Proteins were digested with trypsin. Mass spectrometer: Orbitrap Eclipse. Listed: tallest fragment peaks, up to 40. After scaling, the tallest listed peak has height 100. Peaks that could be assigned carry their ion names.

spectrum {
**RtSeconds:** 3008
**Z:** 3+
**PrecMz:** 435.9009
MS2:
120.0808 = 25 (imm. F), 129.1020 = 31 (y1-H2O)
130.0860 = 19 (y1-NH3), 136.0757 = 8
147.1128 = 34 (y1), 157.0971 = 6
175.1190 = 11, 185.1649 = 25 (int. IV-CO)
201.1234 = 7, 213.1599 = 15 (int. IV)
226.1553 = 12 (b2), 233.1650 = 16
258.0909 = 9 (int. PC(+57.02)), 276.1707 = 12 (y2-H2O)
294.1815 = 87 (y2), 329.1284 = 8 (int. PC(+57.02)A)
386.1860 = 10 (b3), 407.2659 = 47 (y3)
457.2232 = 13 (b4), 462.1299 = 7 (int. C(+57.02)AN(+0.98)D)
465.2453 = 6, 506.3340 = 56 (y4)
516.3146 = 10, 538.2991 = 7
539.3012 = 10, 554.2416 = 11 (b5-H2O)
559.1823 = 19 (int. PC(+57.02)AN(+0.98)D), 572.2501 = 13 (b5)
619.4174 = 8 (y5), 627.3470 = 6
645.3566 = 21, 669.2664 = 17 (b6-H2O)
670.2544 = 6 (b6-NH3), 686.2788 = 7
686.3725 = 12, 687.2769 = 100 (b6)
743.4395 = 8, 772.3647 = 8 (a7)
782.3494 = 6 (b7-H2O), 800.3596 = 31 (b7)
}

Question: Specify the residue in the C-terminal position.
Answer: Lysine, written K.

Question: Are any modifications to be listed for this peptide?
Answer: Yes, the peptide bears carbamidomethylation on C3 and deamidation on N5.

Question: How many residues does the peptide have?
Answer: It contains 11 residues.

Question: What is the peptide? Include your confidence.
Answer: KPC(+57.02)AN(+0.98)DIVIFK [0.99]

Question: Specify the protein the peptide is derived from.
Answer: signal peptidase I (KIW84_070406, A0A9D4ZUE7, Pisum sativum), residues 171 to 181.

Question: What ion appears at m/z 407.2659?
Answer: That peak, m/z 407.2659, is y3: the last 3 residues (IFK), charge 1+.

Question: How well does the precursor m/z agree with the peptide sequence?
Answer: m/z calculated: 435.9006. Resulting error: +0.8 ppm.